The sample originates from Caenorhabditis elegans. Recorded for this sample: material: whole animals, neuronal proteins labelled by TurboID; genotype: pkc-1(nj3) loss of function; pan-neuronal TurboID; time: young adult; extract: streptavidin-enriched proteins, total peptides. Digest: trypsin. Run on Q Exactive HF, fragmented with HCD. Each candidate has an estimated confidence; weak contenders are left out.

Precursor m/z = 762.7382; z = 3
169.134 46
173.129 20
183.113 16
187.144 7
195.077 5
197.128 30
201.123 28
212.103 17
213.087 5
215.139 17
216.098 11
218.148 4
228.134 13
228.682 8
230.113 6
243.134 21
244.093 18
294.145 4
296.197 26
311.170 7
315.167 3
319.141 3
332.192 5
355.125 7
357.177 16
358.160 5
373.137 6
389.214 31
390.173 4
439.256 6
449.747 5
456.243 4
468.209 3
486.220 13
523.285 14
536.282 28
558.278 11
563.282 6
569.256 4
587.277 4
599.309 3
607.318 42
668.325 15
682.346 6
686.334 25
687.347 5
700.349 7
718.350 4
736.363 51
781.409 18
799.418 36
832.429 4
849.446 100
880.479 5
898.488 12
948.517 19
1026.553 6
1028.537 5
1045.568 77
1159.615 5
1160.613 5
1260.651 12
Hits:
* VTLEDQIVQTNPVLEAFGNAK [secure, 99%]
Modifications: none
Formula: C101H164N26O34
Theoretical neutral mass: 2285.1903 Da
Error: +1.1 ppm
Cleavages seen: 16 of 20
Peak annotations: 849.45 = y8; 1045.57 = y10; 736.36 = y7; 169.13 = int. PV-CO; 607.32 = y6; 799.42 = b7; 389.21 = y4; 197.13 = int. PV; 536.28 = y5; 201.12 = b2; 296.20 = b3-H2O; 686.33 = b6; 243.13 = int. LE; 173.13 = a2; 948.52 = y9; 244.09 = int. DQ; 781.41 = b7-H2O; 215.14 = int. TL; 212.10 = int. NP; 183.11 = b2-H2O; 357.18 = int. DQI; 668.33 = b6-H2O; 523.29 = y10++; 486.22 = int. LEDQ; 228.13 = int. VQ; 898.49 = b8; 1260.65 = y12; 216.10 = int. TN; 558.28 = b5; 187.14 = int. TL-CO; 311.17 = int. NPV; 355.13 = int. EDQ-H2O; 373.14 = int. EDQ; 1026.55 = b9; 439.26 = int. PVLE; 230.11 = int. QT; 880.48 = b8-H2O; 1160.61 = y11 M+1; 1159.62 = y11; 358.16 = int. LED; 332.19 = y3; 1028.54 = y10-NH3; 456.24 = int. DQIV; 718.35 = y7-H2O; 218.15 = y2; 315.17 = y3-NH3; 319.14 = int. FGN